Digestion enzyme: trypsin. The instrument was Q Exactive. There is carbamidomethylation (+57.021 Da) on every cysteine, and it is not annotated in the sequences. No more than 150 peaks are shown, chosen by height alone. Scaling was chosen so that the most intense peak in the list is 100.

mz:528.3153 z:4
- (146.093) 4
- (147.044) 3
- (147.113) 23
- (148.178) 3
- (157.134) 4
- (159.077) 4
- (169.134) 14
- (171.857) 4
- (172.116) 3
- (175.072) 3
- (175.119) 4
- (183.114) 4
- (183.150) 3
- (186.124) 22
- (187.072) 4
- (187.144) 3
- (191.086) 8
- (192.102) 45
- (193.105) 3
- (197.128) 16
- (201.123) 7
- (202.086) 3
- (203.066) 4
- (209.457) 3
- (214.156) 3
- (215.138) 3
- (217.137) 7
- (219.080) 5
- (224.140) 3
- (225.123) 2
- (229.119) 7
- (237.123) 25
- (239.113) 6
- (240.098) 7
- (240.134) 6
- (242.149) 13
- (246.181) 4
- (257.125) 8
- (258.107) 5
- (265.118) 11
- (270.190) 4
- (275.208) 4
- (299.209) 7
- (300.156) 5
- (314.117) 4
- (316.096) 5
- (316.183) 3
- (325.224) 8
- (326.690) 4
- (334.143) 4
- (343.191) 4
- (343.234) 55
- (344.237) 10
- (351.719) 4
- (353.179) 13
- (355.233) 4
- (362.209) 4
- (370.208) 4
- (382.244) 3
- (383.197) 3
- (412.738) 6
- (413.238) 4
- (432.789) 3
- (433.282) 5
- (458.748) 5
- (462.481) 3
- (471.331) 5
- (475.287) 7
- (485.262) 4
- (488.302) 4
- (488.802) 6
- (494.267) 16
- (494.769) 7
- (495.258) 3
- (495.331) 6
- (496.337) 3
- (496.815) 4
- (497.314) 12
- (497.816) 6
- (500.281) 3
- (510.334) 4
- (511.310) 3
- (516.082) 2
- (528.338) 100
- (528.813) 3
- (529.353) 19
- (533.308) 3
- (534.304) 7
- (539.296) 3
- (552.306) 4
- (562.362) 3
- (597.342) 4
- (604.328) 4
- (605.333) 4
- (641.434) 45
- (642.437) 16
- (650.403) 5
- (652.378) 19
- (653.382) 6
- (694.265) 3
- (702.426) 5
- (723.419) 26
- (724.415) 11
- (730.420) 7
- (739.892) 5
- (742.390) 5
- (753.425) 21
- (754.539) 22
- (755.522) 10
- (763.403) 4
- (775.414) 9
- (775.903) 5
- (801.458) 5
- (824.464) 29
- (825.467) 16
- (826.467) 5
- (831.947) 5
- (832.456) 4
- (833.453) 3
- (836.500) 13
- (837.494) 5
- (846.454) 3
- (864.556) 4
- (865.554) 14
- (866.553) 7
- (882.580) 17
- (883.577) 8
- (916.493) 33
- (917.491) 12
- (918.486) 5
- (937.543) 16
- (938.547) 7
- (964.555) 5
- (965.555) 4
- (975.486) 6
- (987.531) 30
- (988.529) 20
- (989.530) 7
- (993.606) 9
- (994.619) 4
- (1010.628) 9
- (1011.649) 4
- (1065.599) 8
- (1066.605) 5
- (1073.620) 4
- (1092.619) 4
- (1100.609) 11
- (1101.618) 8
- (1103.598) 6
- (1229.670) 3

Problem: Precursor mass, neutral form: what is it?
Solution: First m/z − 1.00728, then × 4: 2109.232 Da.

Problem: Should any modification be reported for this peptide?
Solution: No, none.

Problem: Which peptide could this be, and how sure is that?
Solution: YTLRPVADALQQLLGKPVK
Match confidence: 99%
Alternative assignments: none in contention

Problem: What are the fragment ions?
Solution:
147.11 y1
246.18 y2
343.23 y3
471.33 y4
641.43 y6
882.58 y8
1010.63 y9
562.36 y10^2+
265.12 b2
534.30 b4
316.18 b5^2+
730.42 b6
801.46 b7
916.49 b8
458.75 b8^2+
987.53 b9
494.27 b9^2+
1100.61 b10
325.22 y3-H2O
865.55 y8-NH3
433.28 y8-NH3^2+
993.61 y9-NH3
497.31 y9-NH3^2+
485.26 b9-H2O^2+
237.12 a2
702.43 a6
258.11 internal ADA
299.21 internal LGK
300.16 internal DAL
355.23 internal QLL
370.21 internal LQQ
382.24 internal GKPV
344.24 y3 iso1
494.77 b9^2+ iso1
497.82 y9-NH3^2+ iso1
642.44 y6 iso1
866.55 y8-NH3 iso1
883.58 y8 iso1
917.49 b8 iso1
988.53 b9 iso1
989.53 b9 iso2
1101.62 b10 iso1